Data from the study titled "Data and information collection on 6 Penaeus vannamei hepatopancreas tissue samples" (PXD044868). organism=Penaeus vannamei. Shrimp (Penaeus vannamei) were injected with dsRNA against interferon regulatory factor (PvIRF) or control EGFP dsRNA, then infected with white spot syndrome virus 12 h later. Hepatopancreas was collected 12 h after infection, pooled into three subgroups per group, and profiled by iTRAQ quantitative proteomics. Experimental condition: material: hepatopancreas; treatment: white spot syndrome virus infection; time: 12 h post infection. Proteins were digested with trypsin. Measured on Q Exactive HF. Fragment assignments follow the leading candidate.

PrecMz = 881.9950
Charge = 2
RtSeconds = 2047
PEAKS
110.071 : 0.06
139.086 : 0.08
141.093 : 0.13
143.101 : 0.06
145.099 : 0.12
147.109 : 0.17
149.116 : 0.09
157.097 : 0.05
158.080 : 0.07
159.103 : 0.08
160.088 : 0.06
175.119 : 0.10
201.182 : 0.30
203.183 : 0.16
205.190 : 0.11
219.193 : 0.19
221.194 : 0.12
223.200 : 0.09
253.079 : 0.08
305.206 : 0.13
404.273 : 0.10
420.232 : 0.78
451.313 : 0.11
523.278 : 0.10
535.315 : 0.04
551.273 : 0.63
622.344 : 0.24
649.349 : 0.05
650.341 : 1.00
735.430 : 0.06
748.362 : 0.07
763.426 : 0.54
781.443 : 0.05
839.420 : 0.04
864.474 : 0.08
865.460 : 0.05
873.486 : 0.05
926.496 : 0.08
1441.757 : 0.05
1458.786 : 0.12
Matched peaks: y1 at 451.313; precursor-NH3^2+ at 873.486; b8 at 926.496
Interpretation: REGEIVLEVGETK(+304.21) (confidence 60%)